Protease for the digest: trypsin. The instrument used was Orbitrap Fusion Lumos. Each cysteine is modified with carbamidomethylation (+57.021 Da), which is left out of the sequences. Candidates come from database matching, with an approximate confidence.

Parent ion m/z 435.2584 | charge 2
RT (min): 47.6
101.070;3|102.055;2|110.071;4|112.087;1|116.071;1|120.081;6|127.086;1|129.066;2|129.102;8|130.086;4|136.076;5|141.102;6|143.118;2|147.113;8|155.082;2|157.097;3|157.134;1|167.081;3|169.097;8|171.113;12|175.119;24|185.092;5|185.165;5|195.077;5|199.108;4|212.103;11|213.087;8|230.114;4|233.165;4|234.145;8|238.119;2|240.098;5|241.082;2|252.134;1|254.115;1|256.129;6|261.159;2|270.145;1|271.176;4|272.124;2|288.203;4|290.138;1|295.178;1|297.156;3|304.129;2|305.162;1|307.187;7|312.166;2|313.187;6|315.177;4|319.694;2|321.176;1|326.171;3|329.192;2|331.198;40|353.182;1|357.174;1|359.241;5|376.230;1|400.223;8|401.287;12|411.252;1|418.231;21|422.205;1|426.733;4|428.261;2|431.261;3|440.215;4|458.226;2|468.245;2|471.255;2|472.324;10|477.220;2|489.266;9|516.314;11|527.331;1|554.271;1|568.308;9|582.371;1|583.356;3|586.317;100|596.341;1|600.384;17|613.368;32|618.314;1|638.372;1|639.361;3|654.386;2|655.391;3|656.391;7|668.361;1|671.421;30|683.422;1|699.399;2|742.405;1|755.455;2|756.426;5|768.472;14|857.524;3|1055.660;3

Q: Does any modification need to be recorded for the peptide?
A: No.

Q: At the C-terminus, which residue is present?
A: Lysine, symbol K.

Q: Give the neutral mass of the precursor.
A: The m/z less the proton mass (1.00728), all multiplied by 2, is 868.502 Da.

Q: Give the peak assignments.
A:
* 147.113 = y1 +K
* 234.145 = y2 +S
* 331.198 = y3 +P
* 418.231 = y4 +S
* 489.266 = y5 +A
* 586.317 = y6 +P
* 699.399 = y7 +I
* 756.426 = y8 +G
* 171.113 = b2 +LG
* 129.102 = y1-H2O
* 130.086 = y1-NH3
* 313.187 = y3-H2O
* 400.223 = y4-H2O
* 471.255 = y5-H2O
* 568.308 = y6-H2O
* 143.118 = a2
* 238.119 = internal-PAS-H2O
* 254.115 = internal-SPS-H2O
* 256.129 = internal-PAS
* 272.124 = internal-SPS
* 353.182 = internal-PASP
* 440.215 = internal-PASPS

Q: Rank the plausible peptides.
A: LGIPASPSK
Match confidence: 0.99
Alternative assignments: none found

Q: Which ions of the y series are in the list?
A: y1, y2, y3, y4, y5, y6, y7 and y8.